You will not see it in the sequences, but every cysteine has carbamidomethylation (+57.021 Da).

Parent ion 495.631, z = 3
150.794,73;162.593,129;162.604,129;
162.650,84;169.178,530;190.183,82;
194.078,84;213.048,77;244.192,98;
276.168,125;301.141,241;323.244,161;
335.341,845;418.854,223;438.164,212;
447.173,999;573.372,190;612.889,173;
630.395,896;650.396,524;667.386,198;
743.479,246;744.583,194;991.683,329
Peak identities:
276.168  y2 +TR
573.372  y5 +AIL
630.395  y6 +G
743.479  y7 +L
Candidate sequences:
* SANLIAATLGAILTR (90%)
Theoretical neutral mass: 1483.8722 Da
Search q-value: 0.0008
Order not fixed by the main ion series: S1-T8, A11-L13, T14-R15

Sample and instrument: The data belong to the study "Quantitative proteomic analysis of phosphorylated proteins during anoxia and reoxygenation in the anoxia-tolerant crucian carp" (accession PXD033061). Sample source (organism): Carassius carassius. Experimental condition: material: brain; extract: phosphopeptides (TiO2 enrichment). Proteolytic enzyme: trypsin. What were the spectra measured on? Q Exactive.